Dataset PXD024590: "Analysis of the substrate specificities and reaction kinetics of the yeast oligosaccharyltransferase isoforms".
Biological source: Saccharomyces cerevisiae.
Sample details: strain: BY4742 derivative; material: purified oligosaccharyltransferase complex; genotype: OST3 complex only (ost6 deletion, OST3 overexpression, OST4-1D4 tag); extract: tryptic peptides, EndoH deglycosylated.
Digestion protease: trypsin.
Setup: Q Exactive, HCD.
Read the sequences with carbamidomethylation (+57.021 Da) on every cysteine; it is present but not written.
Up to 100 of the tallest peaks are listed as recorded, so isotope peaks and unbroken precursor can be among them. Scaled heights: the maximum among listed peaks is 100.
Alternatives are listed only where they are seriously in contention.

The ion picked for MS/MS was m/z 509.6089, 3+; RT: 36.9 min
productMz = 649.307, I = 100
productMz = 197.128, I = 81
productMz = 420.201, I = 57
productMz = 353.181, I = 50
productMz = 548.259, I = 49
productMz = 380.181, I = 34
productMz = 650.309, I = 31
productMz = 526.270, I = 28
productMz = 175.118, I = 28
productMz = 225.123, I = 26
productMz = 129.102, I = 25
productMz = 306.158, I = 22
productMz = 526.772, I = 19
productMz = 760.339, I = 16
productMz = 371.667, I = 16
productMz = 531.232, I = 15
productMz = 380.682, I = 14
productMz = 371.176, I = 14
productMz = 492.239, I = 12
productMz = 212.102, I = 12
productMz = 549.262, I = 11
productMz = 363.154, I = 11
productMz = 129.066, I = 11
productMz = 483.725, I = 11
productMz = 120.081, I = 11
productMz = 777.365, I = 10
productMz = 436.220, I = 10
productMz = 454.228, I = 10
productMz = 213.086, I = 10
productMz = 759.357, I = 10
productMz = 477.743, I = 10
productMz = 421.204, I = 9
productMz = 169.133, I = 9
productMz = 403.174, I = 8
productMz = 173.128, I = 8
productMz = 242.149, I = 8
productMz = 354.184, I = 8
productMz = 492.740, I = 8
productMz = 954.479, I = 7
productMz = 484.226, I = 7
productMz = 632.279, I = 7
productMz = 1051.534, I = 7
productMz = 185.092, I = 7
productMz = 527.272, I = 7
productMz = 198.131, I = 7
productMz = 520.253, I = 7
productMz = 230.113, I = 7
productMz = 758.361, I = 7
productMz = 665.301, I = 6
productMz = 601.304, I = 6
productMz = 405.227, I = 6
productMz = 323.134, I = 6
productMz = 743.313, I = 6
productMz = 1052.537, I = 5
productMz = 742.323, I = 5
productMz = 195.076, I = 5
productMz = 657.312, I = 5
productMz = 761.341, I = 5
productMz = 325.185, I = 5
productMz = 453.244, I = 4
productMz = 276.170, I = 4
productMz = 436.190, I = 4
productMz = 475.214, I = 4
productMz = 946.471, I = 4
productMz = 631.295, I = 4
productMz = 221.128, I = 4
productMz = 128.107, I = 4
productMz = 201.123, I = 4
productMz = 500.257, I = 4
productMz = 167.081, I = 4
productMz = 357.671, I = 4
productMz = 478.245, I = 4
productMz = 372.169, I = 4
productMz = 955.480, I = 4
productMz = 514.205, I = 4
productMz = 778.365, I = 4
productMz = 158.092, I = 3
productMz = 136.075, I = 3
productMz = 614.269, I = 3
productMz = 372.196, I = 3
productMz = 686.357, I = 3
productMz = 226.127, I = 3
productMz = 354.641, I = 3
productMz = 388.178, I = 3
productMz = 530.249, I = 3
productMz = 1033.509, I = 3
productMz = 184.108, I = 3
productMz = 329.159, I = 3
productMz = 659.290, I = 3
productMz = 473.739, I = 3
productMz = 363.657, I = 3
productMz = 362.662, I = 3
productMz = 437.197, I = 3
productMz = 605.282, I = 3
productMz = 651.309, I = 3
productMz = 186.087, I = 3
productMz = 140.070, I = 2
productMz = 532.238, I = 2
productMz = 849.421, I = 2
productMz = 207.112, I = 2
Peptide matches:
* VTFKPPVTHDMVR | 0.95
Backbone bonds with an ion: 8 of 12 | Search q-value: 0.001 | Order not fixed by the main ion series: V1-T2, F3-K4, P6-V7, M11-V12
Fragment annotation: 175.118 y1 | 405.227 y3 | 520.253 y4 | 657.312 y5 | 329.159 y5++ | 758.361 y6 | 954.479 y8 | 477.743 y8++ | 1051.534 y9 | 526.270 y9++ | 201.123 b2 | 158.092 y1-NH3 | 173.128 a2 | 120.081 imm(F) | 478.245 y8++ isotope | 526.772 y9++ isotope | 527.272 y9++ 2nd isotope | 955.480 y8 isotope | 1052.537 y9 isotope